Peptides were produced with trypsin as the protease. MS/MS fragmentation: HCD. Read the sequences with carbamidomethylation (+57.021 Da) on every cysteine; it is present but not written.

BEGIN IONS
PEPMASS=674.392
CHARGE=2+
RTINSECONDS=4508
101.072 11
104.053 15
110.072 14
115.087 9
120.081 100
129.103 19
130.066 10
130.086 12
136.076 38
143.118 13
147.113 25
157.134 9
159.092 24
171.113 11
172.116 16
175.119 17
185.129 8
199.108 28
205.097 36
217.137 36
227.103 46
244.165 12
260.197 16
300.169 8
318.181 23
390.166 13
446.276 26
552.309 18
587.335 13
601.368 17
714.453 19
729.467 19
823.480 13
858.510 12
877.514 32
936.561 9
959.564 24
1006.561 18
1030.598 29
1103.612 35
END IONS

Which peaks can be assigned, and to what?
120.081 = immonium F, 205.097 = b(2), 1030.598 = y(9), 446.276 = y(3), 147.113 = y(1), 959.564 = y(8), 159.092 = immonium W, 318.181 = b(3), 729.467 = y(6), 129.103 = y(1)-H2O, 260.197 = y(2), 143.118 = int(GI-CO), 130.086 = y(1)-NH3, 858.510 = y(7), 171.113 = int(GI), 157.134 = int(IA-CO), 185.129 = int(IA), 300.169 = b(3)-H2O

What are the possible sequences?
FGIATEGLLWLK
Estimated confidence: 90%
Other possibilities: none found

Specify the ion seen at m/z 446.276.
m/z 446.276: y(3), the last 3 residues (WLK), charge 1+.

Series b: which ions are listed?
b2 and b3.

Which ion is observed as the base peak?
m/z 120.081 = immonium F; the immonium ion of phenylalanine.